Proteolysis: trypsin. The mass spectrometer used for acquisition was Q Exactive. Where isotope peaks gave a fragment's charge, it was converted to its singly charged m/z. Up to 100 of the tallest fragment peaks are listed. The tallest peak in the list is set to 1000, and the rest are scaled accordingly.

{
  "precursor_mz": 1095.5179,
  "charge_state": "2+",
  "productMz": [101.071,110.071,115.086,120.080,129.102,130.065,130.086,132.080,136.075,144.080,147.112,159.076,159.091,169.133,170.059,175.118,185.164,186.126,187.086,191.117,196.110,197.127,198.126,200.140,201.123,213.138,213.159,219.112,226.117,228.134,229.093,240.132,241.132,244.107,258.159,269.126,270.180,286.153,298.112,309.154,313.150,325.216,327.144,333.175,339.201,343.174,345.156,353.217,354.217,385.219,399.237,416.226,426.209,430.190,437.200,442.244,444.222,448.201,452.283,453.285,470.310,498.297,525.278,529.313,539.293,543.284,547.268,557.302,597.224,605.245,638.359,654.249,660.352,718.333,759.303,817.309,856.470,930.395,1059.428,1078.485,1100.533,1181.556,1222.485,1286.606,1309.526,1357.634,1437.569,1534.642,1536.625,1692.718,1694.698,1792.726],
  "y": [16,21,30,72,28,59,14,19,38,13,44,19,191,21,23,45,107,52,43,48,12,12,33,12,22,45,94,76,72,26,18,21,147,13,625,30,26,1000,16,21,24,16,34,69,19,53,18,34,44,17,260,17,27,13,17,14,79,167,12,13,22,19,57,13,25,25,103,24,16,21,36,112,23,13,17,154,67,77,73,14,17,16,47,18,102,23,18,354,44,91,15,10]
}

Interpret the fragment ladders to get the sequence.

The precursor at m/z 1095.5179 with charge 2+ has a neutral mass of 2189.021 Da.

y ions, from the C-terminus, starting at water plus a proton (19.018):
y1 175.118: +156.100 = R
y3 437.200: +262.082 = a gap consistent with D + F, or D + M(+15.99), or M + M
y4 597.224: +160.024 = C(+57.02)
y5 654.249: +57.025 = G
y6 817.309: +163.060 = Y
y7 930.395: +113.086 = L/I
y8 1059.428: +129.033 = E
y9 1222.485: +163.057 = Y
y10 1309.526: +87.041 = S
y11 1437.569: +128.043 = Q
y12 1534.642: +97.073 = P
y14 1692.718: +158.076 = a gap consistent with A + S, or G + T
What is left from the last y ion to MH+: 497.31 = residues left unassigned

Start at 1.007 (a proton) and follow the b series from the N-terminus:
b2 286.153: +285.146 = a gap consistent with E + R, or V + W
b3 399.237: +113.084 = L/I

From b 399.237, y 1692.718 and the neutral mass: 99.08 = V

Sequence with mass gaps: {285.146}LV{158.076}PQSYELYGC[Carbamidomethyl]{262.082}R. Read L as L or I.

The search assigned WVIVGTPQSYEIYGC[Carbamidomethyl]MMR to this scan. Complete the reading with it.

WV accounts for the 285.146 gap (calc. 285.148).
GT accounts for the 158.076 gap (calc. 158.069).
MM accounts for the 262.082 gap (calc. 262.081).
The peptide's calculated mass is 2189.011 Da.

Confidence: 0.99
Marked peaks: 101.071 (imm Q), 136.075 (imm Y), 159.076 (internal GT), 159.091 (imm W), 175.118 (y1), 185.164 (internal VI-CO), 213.159 (internal VI), 226.117 (internal PQ), 258.159 (a2), 270.180 (internal IVG), 286.153 (b2), 313.150 (internal PQS), 399.237 (b3), 437.200 (y3), 597.224 (y4), 638.359 (b6-H2O), 654.249 (y5), 718.333 (internal PQSYEI), 759.303 (y12-NH3++), 817.309 (y6), 930.395 (y7), 1059.428 (y8), 1222.485 (y9), 1309.526 (y10), 1437.569 (y11), 1534.642 (y12), 1692.718 (y14)